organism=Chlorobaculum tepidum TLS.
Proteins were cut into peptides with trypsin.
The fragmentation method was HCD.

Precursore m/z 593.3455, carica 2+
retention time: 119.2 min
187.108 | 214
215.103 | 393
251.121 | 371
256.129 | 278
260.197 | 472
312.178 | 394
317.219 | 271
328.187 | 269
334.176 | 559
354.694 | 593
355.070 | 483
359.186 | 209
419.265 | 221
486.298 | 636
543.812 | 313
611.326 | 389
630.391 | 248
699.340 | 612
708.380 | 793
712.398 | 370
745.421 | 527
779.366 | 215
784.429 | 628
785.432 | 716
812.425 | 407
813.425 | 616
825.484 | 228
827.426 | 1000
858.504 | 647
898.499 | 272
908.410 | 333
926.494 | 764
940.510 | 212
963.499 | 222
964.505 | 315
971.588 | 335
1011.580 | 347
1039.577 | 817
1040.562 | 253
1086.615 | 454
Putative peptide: VDLLDRDVLK
Confidence: 99%
Mods: none
Chemical formula: C52H92N14O17
Precursor mass error: -0.0 ppm
Intensity explained: 46%
Backbone bonds with an ion: 9 of 9
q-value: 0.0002
Source protein: Adenylosuccinate synthetase (purA, Q8KAK6)
Species: Chlorobaculum tepidum
Measured neutral mass: 1184.676 Da
Fragment annotation: y2+ 260.197; y5+ 630.391; y6+ 745.421; y7+ 858.504; y8+ 971.588; y8++ 486.298; y9+ 1086.615; y9++ 543.812; b2+ 215.103; b3+ 328.187; b6+ 712.398; b7+ 827.426; b8+ 926.494; b9+ 1039.577; a2+ 187.108; a8+ 898.499; a9+ 1011.580